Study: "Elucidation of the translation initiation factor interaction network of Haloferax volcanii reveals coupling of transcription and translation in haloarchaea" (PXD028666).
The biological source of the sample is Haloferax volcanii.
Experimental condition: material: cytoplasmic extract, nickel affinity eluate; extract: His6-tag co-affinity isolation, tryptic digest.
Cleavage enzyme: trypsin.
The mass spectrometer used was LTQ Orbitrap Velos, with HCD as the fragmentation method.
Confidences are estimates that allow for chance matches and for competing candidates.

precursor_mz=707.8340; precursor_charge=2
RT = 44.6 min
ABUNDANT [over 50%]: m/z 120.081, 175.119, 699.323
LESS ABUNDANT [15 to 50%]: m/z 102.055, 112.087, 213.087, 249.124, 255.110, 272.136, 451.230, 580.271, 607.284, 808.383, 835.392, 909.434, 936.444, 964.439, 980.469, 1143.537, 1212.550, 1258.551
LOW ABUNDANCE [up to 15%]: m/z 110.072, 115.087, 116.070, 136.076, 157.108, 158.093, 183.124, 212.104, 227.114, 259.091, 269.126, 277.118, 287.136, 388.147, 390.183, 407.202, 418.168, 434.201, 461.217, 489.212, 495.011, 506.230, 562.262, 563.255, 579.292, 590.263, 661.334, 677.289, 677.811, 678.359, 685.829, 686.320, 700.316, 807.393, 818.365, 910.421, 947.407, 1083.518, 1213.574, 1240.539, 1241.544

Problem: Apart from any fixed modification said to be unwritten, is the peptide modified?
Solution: No reportable modification.

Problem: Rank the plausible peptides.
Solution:
1. RDYATVEEFER, 0.99

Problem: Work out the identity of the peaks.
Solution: 175.119 (y1); 451.230 (y3); 580.271 (y4); 808.383 (y6); 909.434 (y7); 980.469 (y8); 1143.537 (y9); 1258.551 (y10); 272.136 (b2); 506.230 (b4); 607.284 (b5); 835.392 (b7); 964.439 (b8); 1240.539 (b10); 157.108 (y1-H2O); 158.093 (y1-NH3); 287.136 (y2-NH3); 434.201 (y3-NH3); 562.262 (y4-H2O); 1241.544 (y10-NH3); 255.110 (b2-NH3); 418.168 (b3-NH3); 489.212 (b4-NH3); 590.263 (b5-NH3); 818.365 (b7-NH3); 947.407 (b8-NH3); 407.202 (a3); 579.292 (a5); 936.444 (a8); 1212.550 (a10); 699.323 (parent-NH3^2+); 249.124 (int(EF-CO)); 259.091 (int(EE)); 277.118 (int(EF)); 102.055 (Imm-E); 112.087 (Imm-R-NH3); 120.081 (Imm-F); 136.076 (Imm-Y)

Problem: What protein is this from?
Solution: Translation initiation factor eIF-2B (FQA18_04565, A0A6C0UW22), residues 34 to 44; it is shared, with other genes numbering 1.

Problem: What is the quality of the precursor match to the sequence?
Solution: The deviation from the calculated m/z of 707.8335 is +0.7 ppm.

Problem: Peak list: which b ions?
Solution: b2, b4, b5, b7, b8 and b10.

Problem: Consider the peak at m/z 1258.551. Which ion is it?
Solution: The ion y10 accounts for m/z 1258.551: the last 10 residues (DYATVEEFER), charge 1+.